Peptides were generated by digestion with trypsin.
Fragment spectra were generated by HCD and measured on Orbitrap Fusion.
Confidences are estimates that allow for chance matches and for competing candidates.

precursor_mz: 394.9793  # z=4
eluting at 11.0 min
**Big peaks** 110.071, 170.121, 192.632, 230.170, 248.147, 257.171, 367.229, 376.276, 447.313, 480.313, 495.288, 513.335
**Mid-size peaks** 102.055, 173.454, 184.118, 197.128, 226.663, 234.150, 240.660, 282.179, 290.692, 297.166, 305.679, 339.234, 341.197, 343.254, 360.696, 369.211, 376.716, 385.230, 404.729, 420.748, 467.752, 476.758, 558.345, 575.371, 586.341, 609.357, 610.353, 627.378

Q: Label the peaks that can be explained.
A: y(1) (376.28), y(2) (513.34), y(2)++ (257.17), y(3) (627.38), y(5)++ (385.23), y(6)++ (420.75), b(1) (367.23), b(1)++ (184.12), b(2) (495.29), b(2)++ (248.15), b(4)++ (369.21), b(5)++ (404.73), y(3)-NH3 (610.35), y(3)-NH3++ (305.68), y(4)-NH3++ (341.20), y(5)-NH3++ (376.72), y(7)-NH3++ (476.76), b(4)-NH3++ (360.70), a(1) (339.23), immonium E (102.06), immonium H (110.07), tag ion (230.17)

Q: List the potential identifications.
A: [TMT6plex]-HQLEAAANHK[TMT6plex]
Certainty: 99%

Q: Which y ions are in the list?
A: y1, y2, y3, y5 and y6.

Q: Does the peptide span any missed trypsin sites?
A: No missed cleavages.